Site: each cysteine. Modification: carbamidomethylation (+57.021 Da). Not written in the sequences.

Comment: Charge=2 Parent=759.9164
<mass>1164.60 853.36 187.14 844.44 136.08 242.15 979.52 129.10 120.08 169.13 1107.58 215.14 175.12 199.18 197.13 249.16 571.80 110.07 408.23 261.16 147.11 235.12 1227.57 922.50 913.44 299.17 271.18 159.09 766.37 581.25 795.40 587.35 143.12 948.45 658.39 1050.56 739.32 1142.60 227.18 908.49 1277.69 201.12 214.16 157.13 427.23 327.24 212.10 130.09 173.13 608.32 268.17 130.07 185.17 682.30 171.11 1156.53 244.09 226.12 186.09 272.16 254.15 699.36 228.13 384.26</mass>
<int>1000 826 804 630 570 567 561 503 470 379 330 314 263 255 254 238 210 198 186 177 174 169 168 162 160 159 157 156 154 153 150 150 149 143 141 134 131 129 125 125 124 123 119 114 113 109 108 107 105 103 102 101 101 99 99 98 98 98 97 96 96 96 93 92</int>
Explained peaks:
y1: 175.12
y5: 587.35
y6: 658.39
y8: 922.50
y9: 979.52
y10: 1050.56
y11: 1107.58
y12: 1164.60
y13: 1277.69
b3: 242.15
y2-NH3: 271.18
y3-NH3: 384.26
a3: 214.16
internal GGA: 186.09
internal IGG: 228.13
internal IGGA: 299.17
imm Y: 136.08
Candidate sequences:
#1 AGIIGGAGYTAGELLR - 0.95
Modified residues: none
Elemental formula: C67H111N19O21
Precursor error: -1.3 ppm
Matched intensity: 33%
Bonds covered: 9 of 15
Precursor neutral mass: 1517.818 Da
Order taken from the database: A1-I3, Y9-T10, G12-L15
Probably mixed in: HEGAWTGNPVANEFTEQFNK, charge 3, m/z 759.35; its peaks: y1 147.11, y2 261.16, y3 408.23, b5 581.25, b6 682.30, b7 739.32, y6 766.37, b8 853.36, y7 913.44, y9 1156.53, y10 1227.57

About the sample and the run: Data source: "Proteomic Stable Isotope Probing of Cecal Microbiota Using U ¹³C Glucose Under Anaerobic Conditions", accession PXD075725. Sample details: organism: mouse cecal microbiota; treatment: 100% U-13C glucose labelling; medium: deoxygenated M9 medium with 0.3 g/L sodium thioglycolate; setting: anaerobic incubation. Proteolytic enzyme: trypsin. Mass spectrometer: Orbitrap Fusion Lumos. Fragmentation method: HCD.